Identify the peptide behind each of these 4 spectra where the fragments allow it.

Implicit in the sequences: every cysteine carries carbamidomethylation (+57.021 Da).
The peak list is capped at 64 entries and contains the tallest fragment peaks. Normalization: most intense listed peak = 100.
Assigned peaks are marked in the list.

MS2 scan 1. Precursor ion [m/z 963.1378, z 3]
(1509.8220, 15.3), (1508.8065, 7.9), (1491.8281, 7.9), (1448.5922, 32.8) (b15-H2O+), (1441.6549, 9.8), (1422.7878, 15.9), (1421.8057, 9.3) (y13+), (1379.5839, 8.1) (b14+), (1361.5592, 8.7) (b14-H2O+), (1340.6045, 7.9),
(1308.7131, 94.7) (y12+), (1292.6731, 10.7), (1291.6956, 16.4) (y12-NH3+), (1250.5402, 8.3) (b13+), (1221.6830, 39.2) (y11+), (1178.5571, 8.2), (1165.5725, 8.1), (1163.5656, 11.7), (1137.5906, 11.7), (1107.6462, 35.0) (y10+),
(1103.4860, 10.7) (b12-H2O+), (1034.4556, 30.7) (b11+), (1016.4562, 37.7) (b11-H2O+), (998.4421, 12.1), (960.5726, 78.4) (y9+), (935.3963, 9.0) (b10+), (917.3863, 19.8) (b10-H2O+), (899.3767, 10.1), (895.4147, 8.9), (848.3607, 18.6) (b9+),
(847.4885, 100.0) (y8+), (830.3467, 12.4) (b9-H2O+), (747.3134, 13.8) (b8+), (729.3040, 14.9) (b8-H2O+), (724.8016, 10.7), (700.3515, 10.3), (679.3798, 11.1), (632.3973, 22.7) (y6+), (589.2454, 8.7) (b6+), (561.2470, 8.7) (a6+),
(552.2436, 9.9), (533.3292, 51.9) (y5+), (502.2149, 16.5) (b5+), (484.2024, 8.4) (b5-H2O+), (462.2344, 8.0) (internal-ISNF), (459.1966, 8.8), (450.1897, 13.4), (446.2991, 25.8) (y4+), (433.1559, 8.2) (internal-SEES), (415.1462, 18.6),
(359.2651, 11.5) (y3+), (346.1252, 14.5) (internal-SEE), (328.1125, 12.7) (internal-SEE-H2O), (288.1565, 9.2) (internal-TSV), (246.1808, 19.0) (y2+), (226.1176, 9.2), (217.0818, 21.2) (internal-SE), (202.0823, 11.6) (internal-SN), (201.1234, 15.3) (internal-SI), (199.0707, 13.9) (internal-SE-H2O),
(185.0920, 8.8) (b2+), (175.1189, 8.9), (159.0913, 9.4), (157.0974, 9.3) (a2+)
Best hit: SPSETSSATSVSEESISNFISQVSSLVK [75%]

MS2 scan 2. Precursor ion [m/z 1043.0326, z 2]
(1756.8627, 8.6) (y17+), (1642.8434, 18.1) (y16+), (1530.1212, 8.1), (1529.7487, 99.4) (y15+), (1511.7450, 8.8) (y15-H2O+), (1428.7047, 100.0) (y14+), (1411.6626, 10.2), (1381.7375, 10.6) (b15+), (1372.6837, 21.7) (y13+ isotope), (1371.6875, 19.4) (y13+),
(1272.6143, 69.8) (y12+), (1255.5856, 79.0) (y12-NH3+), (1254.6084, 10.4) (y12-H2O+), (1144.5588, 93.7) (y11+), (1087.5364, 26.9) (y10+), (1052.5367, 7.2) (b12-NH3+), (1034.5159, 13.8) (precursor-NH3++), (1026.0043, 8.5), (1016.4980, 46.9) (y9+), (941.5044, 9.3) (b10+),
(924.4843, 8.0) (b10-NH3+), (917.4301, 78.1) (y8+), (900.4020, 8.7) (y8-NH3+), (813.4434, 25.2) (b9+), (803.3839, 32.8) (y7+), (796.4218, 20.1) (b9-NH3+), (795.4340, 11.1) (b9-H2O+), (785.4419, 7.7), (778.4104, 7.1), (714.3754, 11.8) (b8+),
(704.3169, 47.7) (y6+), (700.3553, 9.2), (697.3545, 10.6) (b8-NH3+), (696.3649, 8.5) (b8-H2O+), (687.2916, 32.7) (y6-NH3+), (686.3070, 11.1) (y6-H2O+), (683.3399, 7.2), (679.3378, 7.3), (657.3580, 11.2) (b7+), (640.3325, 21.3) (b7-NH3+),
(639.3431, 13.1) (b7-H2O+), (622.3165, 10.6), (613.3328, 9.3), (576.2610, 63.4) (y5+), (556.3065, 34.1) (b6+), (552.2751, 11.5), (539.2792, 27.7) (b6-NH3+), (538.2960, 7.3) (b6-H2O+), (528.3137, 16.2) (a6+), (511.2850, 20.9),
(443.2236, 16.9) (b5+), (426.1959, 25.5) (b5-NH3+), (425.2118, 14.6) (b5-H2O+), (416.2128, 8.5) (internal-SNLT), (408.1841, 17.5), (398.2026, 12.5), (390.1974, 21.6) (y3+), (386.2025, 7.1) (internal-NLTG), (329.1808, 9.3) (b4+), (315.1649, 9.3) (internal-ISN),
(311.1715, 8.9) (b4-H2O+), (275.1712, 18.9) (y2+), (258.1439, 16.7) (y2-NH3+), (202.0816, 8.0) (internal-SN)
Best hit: AGISNLTGVQGAVNVQGEDQK [75%]

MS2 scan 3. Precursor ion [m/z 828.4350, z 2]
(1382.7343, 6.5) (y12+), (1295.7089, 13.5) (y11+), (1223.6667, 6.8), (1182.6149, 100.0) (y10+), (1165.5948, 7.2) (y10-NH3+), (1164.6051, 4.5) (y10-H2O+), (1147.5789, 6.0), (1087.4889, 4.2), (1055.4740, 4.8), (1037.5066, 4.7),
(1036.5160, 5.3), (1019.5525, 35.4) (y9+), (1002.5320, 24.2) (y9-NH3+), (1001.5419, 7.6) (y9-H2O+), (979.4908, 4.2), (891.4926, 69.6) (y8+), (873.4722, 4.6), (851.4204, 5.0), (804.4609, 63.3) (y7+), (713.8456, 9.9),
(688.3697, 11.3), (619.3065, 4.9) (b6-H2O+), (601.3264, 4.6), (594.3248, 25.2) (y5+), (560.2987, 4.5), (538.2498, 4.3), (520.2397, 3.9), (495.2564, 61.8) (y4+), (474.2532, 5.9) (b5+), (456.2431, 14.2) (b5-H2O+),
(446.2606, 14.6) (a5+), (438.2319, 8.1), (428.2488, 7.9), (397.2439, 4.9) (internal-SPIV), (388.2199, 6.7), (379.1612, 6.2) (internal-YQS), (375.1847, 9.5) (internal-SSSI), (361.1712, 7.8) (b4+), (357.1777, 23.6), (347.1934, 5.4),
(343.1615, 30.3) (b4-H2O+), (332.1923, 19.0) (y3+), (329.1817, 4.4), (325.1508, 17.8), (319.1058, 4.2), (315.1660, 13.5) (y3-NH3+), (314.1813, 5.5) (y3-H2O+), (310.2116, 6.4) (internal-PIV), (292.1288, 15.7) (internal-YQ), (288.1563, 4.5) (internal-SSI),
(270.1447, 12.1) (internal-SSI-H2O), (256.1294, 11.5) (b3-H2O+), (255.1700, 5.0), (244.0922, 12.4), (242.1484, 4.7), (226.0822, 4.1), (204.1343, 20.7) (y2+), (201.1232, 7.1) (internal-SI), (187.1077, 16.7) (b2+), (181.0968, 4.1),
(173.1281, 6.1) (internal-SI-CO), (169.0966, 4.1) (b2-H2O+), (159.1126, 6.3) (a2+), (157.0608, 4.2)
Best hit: VSSSIYQSPIVYQGK [75%]

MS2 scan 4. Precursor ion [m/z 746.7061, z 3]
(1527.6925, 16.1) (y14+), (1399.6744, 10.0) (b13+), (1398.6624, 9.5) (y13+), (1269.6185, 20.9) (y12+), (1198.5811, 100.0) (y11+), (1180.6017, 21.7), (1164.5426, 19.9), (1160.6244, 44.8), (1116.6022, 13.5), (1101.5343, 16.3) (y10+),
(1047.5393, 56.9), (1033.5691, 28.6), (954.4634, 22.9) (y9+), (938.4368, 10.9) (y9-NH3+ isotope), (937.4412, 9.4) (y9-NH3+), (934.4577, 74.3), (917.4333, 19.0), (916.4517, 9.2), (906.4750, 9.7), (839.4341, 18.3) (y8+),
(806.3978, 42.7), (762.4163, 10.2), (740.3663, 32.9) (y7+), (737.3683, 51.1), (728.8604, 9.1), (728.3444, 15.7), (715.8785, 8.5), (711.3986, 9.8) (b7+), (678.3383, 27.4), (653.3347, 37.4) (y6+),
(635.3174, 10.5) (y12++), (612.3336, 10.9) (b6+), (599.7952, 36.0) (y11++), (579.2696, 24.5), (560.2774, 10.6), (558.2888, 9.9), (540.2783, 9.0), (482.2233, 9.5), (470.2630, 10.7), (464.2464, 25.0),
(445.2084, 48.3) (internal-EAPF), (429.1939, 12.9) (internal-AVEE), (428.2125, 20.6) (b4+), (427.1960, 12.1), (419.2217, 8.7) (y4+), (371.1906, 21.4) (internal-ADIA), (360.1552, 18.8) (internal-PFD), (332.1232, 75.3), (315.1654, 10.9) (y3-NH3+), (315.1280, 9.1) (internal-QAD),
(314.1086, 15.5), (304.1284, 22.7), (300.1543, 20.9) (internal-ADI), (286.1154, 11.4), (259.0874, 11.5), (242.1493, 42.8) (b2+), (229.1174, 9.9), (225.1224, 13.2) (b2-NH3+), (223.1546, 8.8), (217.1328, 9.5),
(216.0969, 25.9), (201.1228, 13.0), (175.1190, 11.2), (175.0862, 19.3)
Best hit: IQADIAVEEAPFDVSPHSANK [75%]

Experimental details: Biological source: Nicotiana benthamiana. Experimental condition: material: leaf; treatment: biotin labelling; extract: streptavidin enrichment of biotinylated proteins. Protein digestion was performed with trypsin. Instrument: Q Exactive (fragmentation by HCD).